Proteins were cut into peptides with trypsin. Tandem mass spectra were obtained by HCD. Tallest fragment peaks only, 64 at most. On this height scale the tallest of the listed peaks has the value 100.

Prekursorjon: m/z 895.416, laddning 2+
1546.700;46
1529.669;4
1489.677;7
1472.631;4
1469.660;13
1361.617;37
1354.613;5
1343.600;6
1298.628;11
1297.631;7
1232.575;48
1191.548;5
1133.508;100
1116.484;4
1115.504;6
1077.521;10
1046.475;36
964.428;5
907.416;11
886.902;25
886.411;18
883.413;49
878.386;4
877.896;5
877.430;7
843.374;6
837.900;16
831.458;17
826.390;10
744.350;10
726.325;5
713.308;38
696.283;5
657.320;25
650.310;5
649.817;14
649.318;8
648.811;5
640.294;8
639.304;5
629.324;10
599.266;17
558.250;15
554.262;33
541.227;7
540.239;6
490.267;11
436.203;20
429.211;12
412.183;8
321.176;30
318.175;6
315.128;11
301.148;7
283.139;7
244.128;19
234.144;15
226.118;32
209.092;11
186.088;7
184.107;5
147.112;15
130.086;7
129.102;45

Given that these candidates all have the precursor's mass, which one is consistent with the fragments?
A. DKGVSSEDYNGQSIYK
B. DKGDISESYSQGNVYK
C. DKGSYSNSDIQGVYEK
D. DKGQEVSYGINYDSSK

Chosen: D (DKGQEVSYGINYDSSK). b and y ions with a match: 6 for A, 6 for B, 6 for C and 26 for D.

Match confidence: secure, 99%
Marked peaks:
m/z 147.112: y(1)
m/z 234.144: y(2)
m/z 321.176: y(3)
m/z 436.203: y(4)
m/z 599.266: y(5)
m/z 713.308: y(6)
m/z 826.390: y(7)
m/z 883.413: y(8)
m/z 1046.475: y(9)
m/z 1133.508: y(10)
m/z 1232.575: y(11)
m/z 1361.617: y(12)
m/z 1489.677: y(13)
m/z 1546.700: y(14)
m/z 837.900: y(15)^2
m/z 244.128: b(2)
m/z 301.148: b(3)
m/z 429.211: b(4)
m/z 558.250: b(5)
m/z 657.320: b(6)
m/z 744.350: b(7)
m/z 907.416: b(8)
m/z 964.428: b(9)
m/z 1077.521: b(10)
m/z 1354.613: b(12)
m/z 1469.660: b(13)
m/z 129.102: y(1)-H2O
m/z 130.086: y(1)-NH3
m/z 696.283: y(6)-NH3
m/z 1115.504: y(10)-H2O
m/z 1116.484: y(10)-NH3
m/z 1343.600: y(12)-H2O
m/z 1529.669: y(14)-NH3
m/z 226.118: b(2)-H2O
m/z 283.139: b(3)-H2O
m/z 412.183: b(4)-NH3
m/z 540.239: b(5)-H2O
m/z 541.227: b(5)-NH3
m/z 639.304: b(6)-H2O
m/z 640.294: b(6)-NH3
m/z 726.325: b(13)-H2O^2
m/z 629.324: a(6)
m/z 886.411: parent-H2O^2
m/z 886.902: parent-NH3^2
m/z 186.088: int(GQ)
m/z 315.128: int(GQE)